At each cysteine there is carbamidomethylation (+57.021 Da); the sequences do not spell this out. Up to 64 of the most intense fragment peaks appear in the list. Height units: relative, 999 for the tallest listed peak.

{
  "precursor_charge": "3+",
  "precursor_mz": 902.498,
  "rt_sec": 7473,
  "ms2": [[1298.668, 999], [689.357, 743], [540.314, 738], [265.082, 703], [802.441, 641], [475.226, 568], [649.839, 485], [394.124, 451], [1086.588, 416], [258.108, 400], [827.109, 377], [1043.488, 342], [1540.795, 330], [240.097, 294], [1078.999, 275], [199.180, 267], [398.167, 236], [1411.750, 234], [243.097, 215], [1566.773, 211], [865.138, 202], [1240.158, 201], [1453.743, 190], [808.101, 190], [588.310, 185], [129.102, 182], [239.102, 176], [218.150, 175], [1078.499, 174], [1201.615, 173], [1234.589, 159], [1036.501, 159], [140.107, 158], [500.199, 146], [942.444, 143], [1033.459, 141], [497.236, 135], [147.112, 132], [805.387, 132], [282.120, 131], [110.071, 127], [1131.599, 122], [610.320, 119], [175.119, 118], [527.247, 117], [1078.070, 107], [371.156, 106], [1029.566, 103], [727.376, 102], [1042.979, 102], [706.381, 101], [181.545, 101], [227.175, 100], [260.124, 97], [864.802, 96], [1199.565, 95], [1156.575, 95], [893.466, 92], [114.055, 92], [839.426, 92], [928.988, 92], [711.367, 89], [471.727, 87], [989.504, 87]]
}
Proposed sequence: ILGPGLNK[Propionyl]AGKFPSLLTHNENMVAK
Reliability: tentative
Observed mass: 2704.472 Da
Fragment matches:
147.112	y1
218.150	y2
805.387	y7
942.444	y8
471.727	y8^2
1043.488	y9
1156.575	y10
1453.743	y13
727.376	y13^2
893.466	y16^2
928.988	y17^2
1078.070	y19^2
808.101	y22^3
1240.158	y23^2
827.109	y23^3
864.802	y24^3
227.175	b2
129.102	y1-H2O
199.180	a2
110.071	Imm-H
865.138	y24^3 isotope

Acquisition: The study covers Escherichia coli and Homo sapiens. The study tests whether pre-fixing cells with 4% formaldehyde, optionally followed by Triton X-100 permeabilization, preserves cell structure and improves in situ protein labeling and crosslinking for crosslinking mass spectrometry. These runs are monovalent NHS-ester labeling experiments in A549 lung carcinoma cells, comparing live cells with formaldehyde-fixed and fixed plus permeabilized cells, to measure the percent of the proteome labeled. Conditions of this sample: strain: A549; material: cells; treatment: 4% formaldehyde fixation; dose: 1 mM labeling reagent; time: 30 min labeling; medium: Ham's F-12K with 10% FBS. Proteins were subjected to digestion with trypsin. These are HCD spectra acquired on Orbitrap Eclipse.